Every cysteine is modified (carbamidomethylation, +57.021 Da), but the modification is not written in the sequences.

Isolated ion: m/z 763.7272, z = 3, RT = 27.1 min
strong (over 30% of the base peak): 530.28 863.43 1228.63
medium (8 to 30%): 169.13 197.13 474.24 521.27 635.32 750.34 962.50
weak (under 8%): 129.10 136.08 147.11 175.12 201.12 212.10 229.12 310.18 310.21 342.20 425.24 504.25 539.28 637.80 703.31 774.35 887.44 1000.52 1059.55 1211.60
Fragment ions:
ion	m/z
y1 +R	175.12
y4 +QGN	474.24
y6 +ND	703.31
y7 +A	774.35
y8 +I	887.44
y9 +I	1000.52
y11 +VE	1228.63
y11-NH3	1211.60
internal VEI	342.20
Top hit: (+43.01)-CVGVFKNGRVEIIANDQGNR
Posterior probability: 0.90
Formula: C95H157N33O31S
Theoretical neutral mass: 2288.1444 Da
Mass error: +6.7 ppm
Measured neutral mass: 2288.160 Da
Residues whose order the peaks leave open: C1-R9, V10-E11, N15-D16, Q17-N19

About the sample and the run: The sample originates from Homo sapiens. Frag. method: HCD.